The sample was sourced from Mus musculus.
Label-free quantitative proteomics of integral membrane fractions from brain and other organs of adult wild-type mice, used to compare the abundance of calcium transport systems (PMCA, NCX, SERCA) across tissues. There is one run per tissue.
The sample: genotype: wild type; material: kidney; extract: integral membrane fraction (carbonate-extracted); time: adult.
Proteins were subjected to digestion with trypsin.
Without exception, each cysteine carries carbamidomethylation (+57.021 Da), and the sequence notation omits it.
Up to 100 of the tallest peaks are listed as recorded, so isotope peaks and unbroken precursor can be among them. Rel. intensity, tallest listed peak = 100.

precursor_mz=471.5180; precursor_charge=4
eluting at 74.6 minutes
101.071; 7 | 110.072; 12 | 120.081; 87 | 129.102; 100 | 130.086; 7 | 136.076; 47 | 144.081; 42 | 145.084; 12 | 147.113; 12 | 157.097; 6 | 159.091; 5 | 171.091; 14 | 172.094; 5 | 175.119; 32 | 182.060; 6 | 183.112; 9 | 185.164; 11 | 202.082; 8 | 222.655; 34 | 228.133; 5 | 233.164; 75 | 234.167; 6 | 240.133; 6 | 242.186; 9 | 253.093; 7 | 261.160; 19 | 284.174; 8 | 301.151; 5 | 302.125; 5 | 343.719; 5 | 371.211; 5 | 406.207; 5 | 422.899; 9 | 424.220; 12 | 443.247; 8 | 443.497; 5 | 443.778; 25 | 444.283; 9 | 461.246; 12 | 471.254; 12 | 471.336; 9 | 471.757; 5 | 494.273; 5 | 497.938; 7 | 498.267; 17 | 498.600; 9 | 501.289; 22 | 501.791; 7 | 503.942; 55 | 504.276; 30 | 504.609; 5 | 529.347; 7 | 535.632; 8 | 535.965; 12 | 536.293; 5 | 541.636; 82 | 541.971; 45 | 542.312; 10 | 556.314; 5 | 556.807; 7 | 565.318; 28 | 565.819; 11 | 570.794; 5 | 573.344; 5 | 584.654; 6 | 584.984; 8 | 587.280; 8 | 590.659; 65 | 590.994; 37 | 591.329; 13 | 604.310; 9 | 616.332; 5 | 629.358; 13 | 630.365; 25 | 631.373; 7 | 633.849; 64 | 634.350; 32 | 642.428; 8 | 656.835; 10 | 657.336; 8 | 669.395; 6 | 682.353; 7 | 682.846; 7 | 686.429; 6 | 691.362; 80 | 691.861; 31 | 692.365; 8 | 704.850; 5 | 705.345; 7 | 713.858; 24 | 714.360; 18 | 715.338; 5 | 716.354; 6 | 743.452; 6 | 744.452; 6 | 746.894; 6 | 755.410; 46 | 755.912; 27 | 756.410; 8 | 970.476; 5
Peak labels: {"175.119": "y1 +R", "222.655": "y3(2+) +IR", "573.344": "y4 +E", "686.429": "y5 +L", "343.719": "y5(2+)", "443.778": "y7(2+) +TV", "501.289": "y8(2+) +D", "565.318": "y9(2+) +Q", "633.849": "y10(2+) +H", "422.899": "y10(3+)", "691.362": "y11(2+) +D", "461.246": "y11(3+)", "755.410": "y12(2+) +K", "503.942": "y12(3+)", "541.636": "y13(3+) +L", "590.659": "y14(3+) +F", "443.247": "y14(4+)", "261.160": "b2 +IF", "556.314": "y4-NH3", "556.807": "y9-NH3(2+)", "682.353": "y11-H2O(2+)", "682.846": "y11-NH3(2+)", "746.894": "y12-NH3(2+)", "233.164": "a2", "242.186": "internal LK", "253.093": "internal DH", "494.273": "internal LKDH", "101.071": "imm(Q)", "110.072": "imm(H)", "120.081": "imm(F)", "234.167": "a2 M+1", "443.497": "y14(4+) M+1", "444.283": "y7(2+) M+1", "501.791": "y8(2+) M+1", "504.276": "y12(3+) M+1", "504.609": "y12(3+) M+2", "541.971": "y13(3+) M+1", "565.819": "y9(2+) M+1", "590.994": "y14(3+) M+1", "591.329": "y14(3+) M+2", "634.350": "y10(2+) M+1", "691.861": "y11(2+) M+1", "692.365": "y11(2+) M+2", "755.912": "y12(2+) M+1", "756.410": "y12(2+) M+2"}
Rank 1: IFLKDHQDTVLEIRR, probability 99%
Error: +0.2 ppm
Intensity explained: 64%
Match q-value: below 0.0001
From protein: Unconventional myosin-VIIb (Myo7b, Q99MZ6)
Protein's organism: Mus musculus
Observed mass: 1882.043 Da